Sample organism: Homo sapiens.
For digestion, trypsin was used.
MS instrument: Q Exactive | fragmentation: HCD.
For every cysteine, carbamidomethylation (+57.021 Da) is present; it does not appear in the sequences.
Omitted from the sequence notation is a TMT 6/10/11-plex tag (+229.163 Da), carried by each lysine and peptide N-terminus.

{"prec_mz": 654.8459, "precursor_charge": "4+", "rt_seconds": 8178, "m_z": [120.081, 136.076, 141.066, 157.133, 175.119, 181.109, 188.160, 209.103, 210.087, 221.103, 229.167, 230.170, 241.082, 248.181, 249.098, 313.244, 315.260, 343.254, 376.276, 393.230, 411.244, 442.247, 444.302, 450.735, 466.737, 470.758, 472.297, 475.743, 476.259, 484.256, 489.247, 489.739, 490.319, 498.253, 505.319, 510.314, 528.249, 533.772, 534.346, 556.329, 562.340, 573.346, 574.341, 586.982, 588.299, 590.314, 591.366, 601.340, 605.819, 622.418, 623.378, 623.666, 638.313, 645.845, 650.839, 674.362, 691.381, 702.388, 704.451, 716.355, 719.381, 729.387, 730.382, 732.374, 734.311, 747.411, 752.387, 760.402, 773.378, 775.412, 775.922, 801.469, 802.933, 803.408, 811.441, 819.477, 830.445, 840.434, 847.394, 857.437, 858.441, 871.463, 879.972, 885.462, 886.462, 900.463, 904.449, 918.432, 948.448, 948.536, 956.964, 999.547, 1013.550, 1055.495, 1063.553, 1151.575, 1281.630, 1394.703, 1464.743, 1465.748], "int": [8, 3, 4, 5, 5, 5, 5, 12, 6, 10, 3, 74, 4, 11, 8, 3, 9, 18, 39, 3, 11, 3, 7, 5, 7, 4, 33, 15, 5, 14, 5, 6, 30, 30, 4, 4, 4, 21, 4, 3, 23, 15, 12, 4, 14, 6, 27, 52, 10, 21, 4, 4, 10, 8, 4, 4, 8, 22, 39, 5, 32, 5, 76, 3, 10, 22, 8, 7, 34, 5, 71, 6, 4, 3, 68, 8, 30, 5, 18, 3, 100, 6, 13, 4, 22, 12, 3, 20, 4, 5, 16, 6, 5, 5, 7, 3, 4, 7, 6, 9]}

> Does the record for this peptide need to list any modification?
No modifications to list.

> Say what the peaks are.
120.081 imm F, 181.109 HA-28 internal, 209.103 HA internal, 230.170 whole tag, 315.260 a1, 343.254 b1, 376.276 y1, 444.302 a2, 472.297 b2, 489.247 b6-18^2, 489.739 b6-17^2, 490.319 y2, 498.253 b6^2, 533.772 b7^2, 573.346 a3, 574.341 y3-17, 586.982 y13^3, 590.314 b8^2, 591.366 y3, 601.340 b3, 638.313 b14^3, 645.845 y9^2, 702.388 a4, 704.451 y4, 719.381 y10^2, 730.382 b4, 775.922 y11^2, 801.469 y5-18, 802.933 y12-17^2, 811.441 y12^2, 819.477 y5, 830.445 a5, 840.434 b5-18, 858.441 b5, 871.463 y13-17^2, 879.972 y13^2, 948.448 b14-17^2, 956.964 b14^2, 1063.553 y7

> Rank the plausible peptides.
LEEEQHALFARDEDLTNK (confidence 99%)

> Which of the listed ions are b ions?
b1, b2, b3, b4, b5, b6, b7, b8 and b14.

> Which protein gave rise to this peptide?
Isoform 4 of Inhibitor of nuclear factor kappa-B kinase-interacting protein (IKBIP, Q70UQ0-4), residues 241 to 258.

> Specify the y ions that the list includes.
y1, y2, y3, y4, y5, y7, y9, y10, y11, y12 and y13.